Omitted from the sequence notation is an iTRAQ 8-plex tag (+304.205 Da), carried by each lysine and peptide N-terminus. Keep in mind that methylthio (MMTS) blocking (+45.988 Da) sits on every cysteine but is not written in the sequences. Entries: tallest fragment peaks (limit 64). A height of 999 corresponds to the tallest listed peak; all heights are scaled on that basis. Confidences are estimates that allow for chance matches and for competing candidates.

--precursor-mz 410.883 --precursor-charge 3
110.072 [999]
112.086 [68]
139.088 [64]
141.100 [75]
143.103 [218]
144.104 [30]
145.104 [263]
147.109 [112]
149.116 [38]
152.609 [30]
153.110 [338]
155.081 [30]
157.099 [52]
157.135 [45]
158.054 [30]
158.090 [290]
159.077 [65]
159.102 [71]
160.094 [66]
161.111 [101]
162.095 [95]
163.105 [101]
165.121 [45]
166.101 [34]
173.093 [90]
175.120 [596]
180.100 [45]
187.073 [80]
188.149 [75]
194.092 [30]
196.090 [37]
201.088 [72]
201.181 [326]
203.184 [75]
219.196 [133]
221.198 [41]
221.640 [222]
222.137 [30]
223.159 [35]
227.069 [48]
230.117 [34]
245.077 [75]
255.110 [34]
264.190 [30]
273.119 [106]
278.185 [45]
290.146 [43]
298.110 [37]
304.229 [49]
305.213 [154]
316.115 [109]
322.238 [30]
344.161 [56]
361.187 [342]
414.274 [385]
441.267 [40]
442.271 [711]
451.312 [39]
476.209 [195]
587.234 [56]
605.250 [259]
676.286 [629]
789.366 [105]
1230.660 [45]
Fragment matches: 175.12: y1 +R; 290.15: y2 +D; 361.19: y3 +A; 476.21: y4 +D; 605.25: y5 +E; 676.29: y6 +A; 789.37: y7 +I; 442.27: b1 +H; 221.64: b1 2+; 278.19: b2 2+ +I; 158.09: y1-NH3; 273.12: y2-NH3; 344.16: y3-NH3; 587.23: y5-H2O; 414.27: a1; 159.08: internal DA-CO; 173.09: internal AE-CO; 187.07: internal DA; 201.09: internal AE; 245.08: internal ED; 316.12: internal AED; 110.07: imm. H; 112.09: imm. R-NH3; 305.21: cleaved tag
Top candidate: HIAEDADR
Estimated confidence: almost certain
Next best: none
Modifications: only the fixed ones; Chemical formula: C44[13C]7H83N16[15N]O18; Calculated monoisotopic mass: 1229.6307 Da; Bond coverage: 7 of 7; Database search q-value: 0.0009; Organism: Homo sapiens; Observed mass: 1229.627 Da

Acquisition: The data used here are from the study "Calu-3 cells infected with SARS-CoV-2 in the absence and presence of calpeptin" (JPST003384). Source species: Homo sapiens. Recorded for this sample: strain: Calu-3; material: cells. The peptides result from digestion with trypsin. For these measurements the instrument was TripleTOF 5600.